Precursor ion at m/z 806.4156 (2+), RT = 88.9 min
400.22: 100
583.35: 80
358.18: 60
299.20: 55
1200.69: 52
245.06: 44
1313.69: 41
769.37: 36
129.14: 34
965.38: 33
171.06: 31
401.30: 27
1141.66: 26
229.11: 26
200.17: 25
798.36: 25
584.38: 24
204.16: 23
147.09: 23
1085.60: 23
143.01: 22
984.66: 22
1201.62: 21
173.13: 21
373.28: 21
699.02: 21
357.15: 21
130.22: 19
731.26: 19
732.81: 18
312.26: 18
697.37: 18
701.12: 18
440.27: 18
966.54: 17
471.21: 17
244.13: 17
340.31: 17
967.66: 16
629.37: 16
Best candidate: [+42.0106]-ADEIGNGDTLALPVGK
Probability: 0.99
Modified residues: acetylation on the N-terminus | Monoisotopic mass: 1610.8152 Da | Precursor error: +0.9 ppm | Explained intensity: 32% | Backbone bonds with an ion: 8 of 15 | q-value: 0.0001 | Neutral mass: 1610.817 Da
Annotation:
y1-H2O 129.14
y1 147.09
y2 204.16
b2 229.11
b3 358.18
y4 400.22
y4 13C 401.30
b4 471.21
y6 584.38
y7 697.37
y12 1141.66

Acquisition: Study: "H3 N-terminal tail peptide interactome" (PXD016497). The sample under study is from Xenopus laevis. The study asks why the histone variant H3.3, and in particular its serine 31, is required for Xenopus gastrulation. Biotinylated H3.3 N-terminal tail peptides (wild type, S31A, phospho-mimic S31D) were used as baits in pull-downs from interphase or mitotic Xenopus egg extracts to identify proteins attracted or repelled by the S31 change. Recorded for this sample: material: egg extract; extract: biotinylated H3.3 N-terminal tail peptide pull-down, streptavidin beads. Protease used: trypsin. Fragmentation by HCD; spectra measured on Orbitrap Fusion. Fragment masses are of low resolution, good to about 0.5 m/z.